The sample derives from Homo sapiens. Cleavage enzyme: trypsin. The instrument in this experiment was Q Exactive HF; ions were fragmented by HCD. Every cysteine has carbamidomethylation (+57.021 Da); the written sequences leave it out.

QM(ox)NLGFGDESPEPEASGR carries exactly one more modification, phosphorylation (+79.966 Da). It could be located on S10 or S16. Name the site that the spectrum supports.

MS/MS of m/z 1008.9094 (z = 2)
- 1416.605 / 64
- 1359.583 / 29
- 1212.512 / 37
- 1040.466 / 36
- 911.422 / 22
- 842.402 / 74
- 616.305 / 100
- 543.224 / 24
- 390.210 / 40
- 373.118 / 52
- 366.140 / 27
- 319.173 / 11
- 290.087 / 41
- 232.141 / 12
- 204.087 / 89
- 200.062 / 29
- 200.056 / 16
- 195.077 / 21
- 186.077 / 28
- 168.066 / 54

The location is S10: QM(ox)NLGFGDES(ph)PEPEASGR. y4 at 390.210, y6 at 616.305 and y8 at 842.402 can be explained by S10 but not by S16.

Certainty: almost certain
Peaks accounted for: 616.305 y6, 842.402 y8, 1416.605 y14-H3PO4, 373.118 b3-NH3, 390.210 y4, 1212.512 y12-H3PO4, 1040.466 y10-H3PO4, 1359.583 y13-H3PO4, 543.224 b5-NH3, 911.422 y9-H3PO4, 232.141 y2, 319.173 y3